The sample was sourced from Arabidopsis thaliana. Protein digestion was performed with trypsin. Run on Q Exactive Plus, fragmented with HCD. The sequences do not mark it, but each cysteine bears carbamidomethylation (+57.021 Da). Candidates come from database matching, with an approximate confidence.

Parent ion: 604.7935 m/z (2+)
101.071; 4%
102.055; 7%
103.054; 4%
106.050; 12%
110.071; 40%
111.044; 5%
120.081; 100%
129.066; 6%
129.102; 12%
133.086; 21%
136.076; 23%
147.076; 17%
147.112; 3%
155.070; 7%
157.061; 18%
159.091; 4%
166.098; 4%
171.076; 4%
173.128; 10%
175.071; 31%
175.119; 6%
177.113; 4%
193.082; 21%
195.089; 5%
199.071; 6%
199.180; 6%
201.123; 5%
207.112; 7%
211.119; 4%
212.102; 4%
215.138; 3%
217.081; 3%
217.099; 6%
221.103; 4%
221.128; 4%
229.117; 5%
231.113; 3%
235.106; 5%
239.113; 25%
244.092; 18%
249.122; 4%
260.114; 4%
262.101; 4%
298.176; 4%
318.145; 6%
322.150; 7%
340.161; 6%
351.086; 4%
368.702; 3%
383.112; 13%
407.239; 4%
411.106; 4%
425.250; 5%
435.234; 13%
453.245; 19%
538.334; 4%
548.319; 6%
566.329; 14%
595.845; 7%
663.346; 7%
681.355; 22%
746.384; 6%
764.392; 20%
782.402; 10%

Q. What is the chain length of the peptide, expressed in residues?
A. Length: 11 residues.

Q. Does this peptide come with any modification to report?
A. No, there is none to report.

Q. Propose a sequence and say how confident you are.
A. HTTIIDTFSSS, 0.99

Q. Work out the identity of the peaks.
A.
  106.050 y1
  110.071 imm H
  120.081 imm F
  175.071 y2-H2O
  193.082 y2
  199.071 DT-H2O internal
  201.123 ID-CO internal
  207.112 FS-CO internal
  211.119 a2
  215.138 TI internal
  217.081 DT internal
  217.099 FS-H2O internal
  221.103 b2-H2O
  221.128 TF-CO internal
  229.117 ID internal
  231.113 TF-H2O internal
  235.106 FS internal
  239.113 b2
  249.122 TF internal
  262.101 y3-H2O
  322.150 b3-H2O
  340.161 b3
  425.250 a4
  435.234 b4-H2O
  453.245 b4
  538.334 a5
  548.319 b5-H2O
  566.329 b5
  663.346 b6-H2O
  681.355 b6
  764.392 b7-H2O
  782.402 b7

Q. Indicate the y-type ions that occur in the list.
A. y1 and y2.

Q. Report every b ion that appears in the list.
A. b2, b3, b4, b5, b6 and b7.